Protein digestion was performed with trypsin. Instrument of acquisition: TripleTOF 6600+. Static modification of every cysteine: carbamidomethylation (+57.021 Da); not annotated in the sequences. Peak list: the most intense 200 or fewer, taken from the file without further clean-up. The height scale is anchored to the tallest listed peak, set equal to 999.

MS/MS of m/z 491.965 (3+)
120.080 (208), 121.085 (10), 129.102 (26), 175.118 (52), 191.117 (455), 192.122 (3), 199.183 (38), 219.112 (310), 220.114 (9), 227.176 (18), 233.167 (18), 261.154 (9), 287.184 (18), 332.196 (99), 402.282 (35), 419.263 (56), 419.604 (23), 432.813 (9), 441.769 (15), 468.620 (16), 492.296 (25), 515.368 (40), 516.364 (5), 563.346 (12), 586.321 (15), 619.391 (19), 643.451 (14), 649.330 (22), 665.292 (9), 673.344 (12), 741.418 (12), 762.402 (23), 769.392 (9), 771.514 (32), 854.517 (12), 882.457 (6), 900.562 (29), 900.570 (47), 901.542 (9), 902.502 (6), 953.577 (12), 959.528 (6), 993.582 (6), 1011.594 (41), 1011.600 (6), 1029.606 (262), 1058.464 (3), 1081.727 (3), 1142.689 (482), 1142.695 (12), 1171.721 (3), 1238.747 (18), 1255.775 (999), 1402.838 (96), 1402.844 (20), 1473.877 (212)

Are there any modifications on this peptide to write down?
The answer is no.

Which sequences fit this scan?
1) AFLIEEQKIVKR [high, 99%]

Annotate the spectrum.
Imm-F = 120.080, Imm-F 13C = 121.085, y(1) = 175.118, a(2) = 191.117, a(2) 13C = 192.122, b(2) = 219.112, b(2) 13C = 220.114, int LI = 227.176, b(3) = 332.196, y(3) = 402.282, y(10)+++ = 419.263, y(4) = 515.368, y(10)-H2O++ = 619.391, y(6) = 771.514, y(7) = 900.562, b(8) = 959.528, y(8)-H2O = 1011.594, y(8) = 1029.606, y(9) = 1142.689, y(10)-NH3 = 1238.747, y(10) = 1255.775, y(11) = 1402.844, precursor = 1473.877